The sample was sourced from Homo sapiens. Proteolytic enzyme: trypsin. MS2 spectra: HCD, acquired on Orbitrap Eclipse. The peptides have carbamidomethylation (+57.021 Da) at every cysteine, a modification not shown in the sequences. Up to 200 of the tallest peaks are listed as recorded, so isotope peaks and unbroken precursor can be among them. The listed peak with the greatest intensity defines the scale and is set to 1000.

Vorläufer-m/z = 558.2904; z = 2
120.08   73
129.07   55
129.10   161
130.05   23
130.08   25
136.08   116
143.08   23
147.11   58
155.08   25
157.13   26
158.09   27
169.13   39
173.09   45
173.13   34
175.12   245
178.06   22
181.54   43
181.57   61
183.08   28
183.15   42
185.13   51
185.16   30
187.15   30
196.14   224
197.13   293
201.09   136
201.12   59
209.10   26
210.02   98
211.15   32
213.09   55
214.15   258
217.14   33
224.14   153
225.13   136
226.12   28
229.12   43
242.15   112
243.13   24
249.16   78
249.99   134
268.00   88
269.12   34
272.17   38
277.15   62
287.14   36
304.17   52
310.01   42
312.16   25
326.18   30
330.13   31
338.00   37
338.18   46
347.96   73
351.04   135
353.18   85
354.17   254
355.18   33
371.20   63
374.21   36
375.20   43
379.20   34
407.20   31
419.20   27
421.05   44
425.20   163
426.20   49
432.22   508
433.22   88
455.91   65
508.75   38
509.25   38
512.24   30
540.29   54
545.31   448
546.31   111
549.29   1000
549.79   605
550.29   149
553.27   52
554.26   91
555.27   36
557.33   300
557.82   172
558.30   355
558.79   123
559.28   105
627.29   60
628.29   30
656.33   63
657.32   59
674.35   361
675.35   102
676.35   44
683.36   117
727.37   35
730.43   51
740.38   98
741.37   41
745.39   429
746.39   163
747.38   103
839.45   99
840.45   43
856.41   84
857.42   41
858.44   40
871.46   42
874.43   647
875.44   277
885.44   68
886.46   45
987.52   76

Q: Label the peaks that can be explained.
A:
175.12 y1
304.17 y2
375.20 y3
432.22 y4
545.31 y5
674.35 y6
745.39 y7
874.43 y8
987.52 y9
242.15 b2
371.20 b3
158.09 y1-NH3
656.33 y6-H2O
657.32 y6-NH3
727.37 y7-H2O
856.41 y8-H2O
224.14 b2-H2O
225.13 b2-NH3
353.18 b3-H2O
354.17 b3-NH3
425.20 b4-NH3
553.27 b5-H2O
554.26 b5-NH3
214.15 a2
549.29 prec-H2O^2+
129.07 internal GA
173.09 internal EA-CO
183.08 internal EA-H2O
201.09 internal EA
243.13 internal LE
330.13 internal EAE
355.18 b3-NH3 iso1
433.22 y4 iso1
546.31 y5 iso1
549.79 prec-H2O^2+ iso1
550.29 prec-H2O^2+ iso2
675.35 y6 iso1
676.35 y6 iso2
746.39 y7 iso1
875.44 y8 iso1

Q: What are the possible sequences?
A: QLEAELGAER, 0.99

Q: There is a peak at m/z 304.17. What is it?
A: m/z 304.17, ion y2, the last 2 residues (ER), charge 1+.